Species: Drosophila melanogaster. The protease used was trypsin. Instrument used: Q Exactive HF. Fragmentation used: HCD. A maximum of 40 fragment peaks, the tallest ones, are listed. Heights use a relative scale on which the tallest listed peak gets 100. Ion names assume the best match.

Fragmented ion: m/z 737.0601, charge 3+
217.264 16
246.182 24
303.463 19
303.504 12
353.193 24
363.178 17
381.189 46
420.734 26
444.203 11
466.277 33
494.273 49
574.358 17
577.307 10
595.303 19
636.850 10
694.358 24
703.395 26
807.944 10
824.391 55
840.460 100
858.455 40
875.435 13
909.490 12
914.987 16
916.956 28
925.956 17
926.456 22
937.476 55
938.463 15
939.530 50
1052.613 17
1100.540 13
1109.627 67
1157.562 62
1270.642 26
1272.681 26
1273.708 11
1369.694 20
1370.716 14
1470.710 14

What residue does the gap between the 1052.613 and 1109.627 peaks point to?
Between the peaks lies a gap of 57.014, matching glycine (G), for which the residue mass is 57.021.

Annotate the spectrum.
246.182: y2 | 353.193: a4 | 363.178: b4-H2O | 381.189: b4 | 420.734: y7^2+ | 466.277: a5 | 494.273: b5 | 574.358: y5 | 577.307: b6-H2O | 636.850: y11^2+ | 703.395: y6 | 824.391: b9 | 840.460: y7 | 858.455: y16^2+ | 875.435: b17^2+ | 914.987: y17^2+ | 916.956: b18-H2O^2+ | 925.956: b18^2+ | 926.456: b18^2+ M+1 | 937.476: b10 | 939.530: y8 | 1052.613: y9 | 1100.540: b11 | 1109.627: y10 | 1157.562: b12 | 1270.642: b13

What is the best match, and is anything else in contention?
VGSHITGGDLYGLVHENTLVK
Conf.: 99%